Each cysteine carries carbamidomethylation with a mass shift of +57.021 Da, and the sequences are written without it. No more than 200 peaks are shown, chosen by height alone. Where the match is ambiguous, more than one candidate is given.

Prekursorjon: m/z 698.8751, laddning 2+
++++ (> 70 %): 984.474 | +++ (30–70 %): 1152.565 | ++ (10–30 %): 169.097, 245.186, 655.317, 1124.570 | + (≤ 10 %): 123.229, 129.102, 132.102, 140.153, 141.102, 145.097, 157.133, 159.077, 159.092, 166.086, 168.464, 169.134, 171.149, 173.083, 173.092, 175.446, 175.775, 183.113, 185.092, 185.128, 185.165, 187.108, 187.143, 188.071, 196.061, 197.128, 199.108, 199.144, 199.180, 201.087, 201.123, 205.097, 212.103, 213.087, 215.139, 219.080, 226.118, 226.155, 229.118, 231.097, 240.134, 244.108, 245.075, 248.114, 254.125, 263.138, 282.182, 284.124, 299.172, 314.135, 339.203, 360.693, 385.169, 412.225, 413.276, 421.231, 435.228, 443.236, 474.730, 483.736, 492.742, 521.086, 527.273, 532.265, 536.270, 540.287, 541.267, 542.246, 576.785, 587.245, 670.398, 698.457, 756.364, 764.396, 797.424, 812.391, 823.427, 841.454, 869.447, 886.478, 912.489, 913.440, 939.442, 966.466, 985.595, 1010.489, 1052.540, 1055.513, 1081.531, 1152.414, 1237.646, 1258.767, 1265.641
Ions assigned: 132.102 is y1 +L | 245.186 is y2 +L | 413.276 is y4 +PA | 173.092 is b2 +AT | 443.236 is b4 +NR | 540.287 is b5 +P | 655.317 is b6 +D | 756.364 is b7 +T | 869.447 is b8 +L | 435.228 is b8^2 | 984.474 is b9 +D | 492.742 is b9^2 | 1081.531 is b10 +P | 541.267 is b10^2 | 1152.565 is b11 +A | 576.785 is b11^2 | 1265.641 is b12 +L | 966.466 is b9-H2O | 483.736 is b9-H2O^2 | 532.265 is b10-H2O^2 | 145.097 is a2 | 841.454 is a8 | 1124.570 is a11 | 1237.646 is a12 | 141.102 is internal PA-CO | 157.133 is internal AL-CO | 169.097 is internal PA | 185.092 is internal PD-CO | 185.128 is internal AL | 187.143 is internal TL-CO | 197.128 is internal TL-H2O | 201.123 is internal LD-CO | 213.087 is internal PD | 215.139 is internal TL | 229.118 is internal LD | 282.182 is internal PAL | 284.124 is internal DPA | 314.135 is internal PDT | 542.246 is internal PDTLD
Peptide call: ATNRPDTLDPALL
Match probability: 99%
Mods: none | Formula: C60H101N17O21 | Calculated monoisotopic mass: 1395.7358 Da | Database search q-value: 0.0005 | From protein: Probable 26S proteasome regulatory subunit 10B (rpt-4, O17071) | Residues: 295-307 | Species: Caenorhabditis elegans | Precursor neutral mass: 1395.736 Da | Peptide ends: one end was not made by the enzyme | Order not shown by the fragments: A1-T2, N3-R4

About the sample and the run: Organism(s): Caenorhabditis elegans. Recorded for this sample: strain: syp-4::ha(ie29); gfp::cosa-1(meIs8); genotype: HA-tagged SYP-4, GFP-tagged COSA-1; material: meiotic nuclei from germline; time: young adult (48 hours after L1); medium: peptone-enriched nematode growth medium with E. coli OP50; treatment: bait: anti-HA antibody (SYP-4::HA); extract: anti-HA immunoprecipitation, in-gel digestion. The proteins underwent chymotrypsin digestion.